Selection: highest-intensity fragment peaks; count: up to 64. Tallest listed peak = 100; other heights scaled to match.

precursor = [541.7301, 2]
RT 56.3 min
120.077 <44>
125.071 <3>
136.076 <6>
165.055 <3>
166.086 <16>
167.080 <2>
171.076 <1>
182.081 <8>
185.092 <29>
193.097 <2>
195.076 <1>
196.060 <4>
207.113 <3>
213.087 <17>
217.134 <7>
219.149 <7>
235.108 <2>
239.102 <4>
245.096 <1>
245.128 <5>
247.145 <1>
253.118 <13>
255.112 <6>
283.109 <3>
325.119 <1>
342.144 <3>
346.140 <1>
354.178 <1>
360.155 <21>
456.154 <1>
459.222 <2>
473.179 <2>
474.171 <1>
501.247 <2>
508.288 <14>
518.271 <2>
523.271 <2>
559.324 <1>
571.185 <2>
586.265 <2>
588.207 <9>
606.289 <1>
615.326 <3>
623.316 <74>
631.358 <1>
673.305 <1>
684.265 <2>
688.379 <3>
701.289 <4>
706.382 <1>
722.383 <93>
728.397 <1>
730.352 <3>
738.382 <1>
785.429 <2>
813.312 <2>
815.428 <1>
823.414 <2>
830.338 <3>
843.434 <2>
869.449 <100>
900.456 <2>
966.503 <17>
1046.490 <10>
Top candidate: DPM[Oxidation]NNLESF - very high
Modifications: oxidation on M3; Chemical formula: C45H67N11O18S; Precursor error: +6.5 ppm; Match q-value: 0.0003; Species: Homo sapiens
Marked peaks:
m/z 185.092: a2
m/z 213.087: b2
m/z 166.086: y1
m/z 253.118: y2
m/z 588.207: b5
m/z 701.289: b6
m/z 830.338: b7
m/z 813.312: b7-17
m/z 571.185: b5-17
m/z 684.265: b6-17
m/z 235.108: y2-18
m/z 195.076: b2-18
m/z 456.154: b4-18

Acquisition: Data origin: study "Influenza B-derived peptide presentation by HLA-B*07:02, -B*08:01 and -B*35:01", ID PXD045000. Derived from Homo sapiens. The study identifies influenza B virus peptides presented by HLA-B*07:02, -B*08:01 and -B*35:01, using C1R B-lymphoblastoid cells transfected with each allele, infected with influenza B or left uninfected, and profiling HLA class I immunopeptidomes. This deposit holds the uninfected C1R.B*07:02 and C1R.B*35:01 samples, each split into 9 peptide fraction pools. Keep in mind that nobody digested this sample with a protease before measuring it. MS/MS acquired on Q Exactive.